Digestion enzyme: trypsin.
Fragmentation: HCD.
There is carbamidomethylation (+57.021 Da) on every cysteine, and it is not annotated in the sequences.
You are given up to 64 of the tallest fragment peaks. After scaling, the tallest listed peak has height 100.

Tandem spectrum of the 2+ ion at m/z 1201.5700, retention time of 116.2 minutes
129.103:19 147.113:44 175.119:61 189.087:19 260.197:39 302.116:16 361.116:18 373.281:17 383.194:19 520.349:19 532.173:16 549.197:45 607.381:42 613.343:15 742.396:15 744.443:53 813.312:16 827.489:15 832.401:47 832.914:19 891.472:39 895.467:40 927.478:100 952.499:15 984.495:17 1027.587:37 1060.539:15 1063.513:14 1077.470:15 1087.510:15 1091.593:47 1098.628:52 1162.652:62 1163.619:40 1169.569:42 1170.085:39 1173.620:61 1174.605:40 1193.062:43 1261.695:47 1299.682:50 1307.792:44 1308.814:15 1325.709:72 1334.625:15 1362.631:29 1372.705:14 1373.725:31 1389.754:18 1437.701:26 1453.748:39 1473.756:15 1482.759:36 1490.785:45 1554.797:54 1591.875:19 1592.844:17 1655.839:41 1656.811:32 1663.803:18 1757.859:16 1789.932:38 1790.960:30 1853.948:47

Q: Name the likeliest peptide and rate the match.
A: STMDNPTTTQYASLM(+15.99)HSFILK
Match confidence: confident

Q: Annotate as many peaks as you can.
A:
129.103  y1-H2O
147.113  y1
189.087  b2
260.197  y2
302.116  b3-H2O
361.116  internal-MDN
373.281  y3
520.349  y4
532.173  b5-NH3
549.197  b5
607.381  y5
744.443  y6
891.472  y7
927.478  y16(2+)
952.499  y17-CH4SO(2+)
984.495  y17(2+)
1027.587  y9-CH4SO
1091.593  y9
1098.628  y10-CH4SO
1169.569  precursor-CH4SO(2+)
1193.062  precursor-NH3(2+)
1261.695  y11-CH4SO
1389.754  y12-CH4SO
1453.748  y12
1554.797  y13
1655.839  y14
1853.948  y16